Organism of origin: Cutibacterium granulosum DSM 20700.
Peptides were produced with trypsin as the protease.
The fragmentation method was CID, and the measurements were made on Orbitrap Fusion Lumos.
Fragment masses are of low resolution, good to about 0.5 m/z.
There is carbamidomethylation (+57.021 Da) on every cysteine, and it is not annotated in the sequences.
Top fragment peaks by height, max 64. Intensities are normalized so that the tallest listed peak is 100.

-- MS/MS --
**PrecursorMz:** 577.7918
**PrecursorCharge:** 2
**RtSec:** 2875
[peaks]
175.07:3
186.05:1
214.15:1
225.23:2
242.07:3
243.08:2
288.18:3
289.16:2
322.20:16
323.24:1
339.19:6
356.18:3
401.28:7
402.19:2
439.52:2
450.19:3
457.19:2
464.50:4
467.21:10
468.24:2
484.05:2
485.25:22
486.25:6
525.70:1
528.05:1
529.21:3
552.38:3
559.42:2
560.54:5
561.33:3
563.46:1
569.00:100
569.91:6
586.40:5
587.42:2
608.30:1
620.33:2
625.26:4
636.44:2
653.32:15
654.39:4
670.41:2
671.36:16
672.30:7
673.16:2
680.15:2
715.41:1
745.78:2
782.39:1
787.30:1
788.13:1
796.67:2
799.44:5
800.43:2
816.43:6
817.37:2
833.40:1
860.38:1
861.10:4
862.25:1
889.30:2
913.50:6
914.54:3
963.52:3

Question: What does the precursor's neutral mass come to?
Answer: With 1.00728 as the proton mass, (m/z − 1.00728) × 2 = 1153.569 Da.

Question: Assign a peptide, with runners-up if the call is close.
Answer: {"QLNQWYFR": "99%"}

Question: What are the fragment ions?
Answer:
y(1): 175.07
b(2): 242.07
y(2): 322.20
b(3)-NH3: 339.19
b(3): 356.18
b(4)-NH3 or y(3)-H2O: 467.21
y(3): 485.25
y(3) M+1: 486.25
parent-H2O++: 569.00
b(5)-NH3: 653.32
b(5): 670.41
y(4): 671.36
y(4) M+1: 672.30
y(5): 799.44
y(5) M+1: 800.43
b(6)-NH3: 816.43
b(6)-NH3 M+1: 817.37
y(6): 913.50
y(6) M+1: 914.54
b(7)-NH3: 963.52

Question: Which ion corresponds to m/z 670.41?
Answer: The ion b(5) gives the peak at m/z 670.41; it corresponds to the first 5 residues (QLNQW), charge 1+.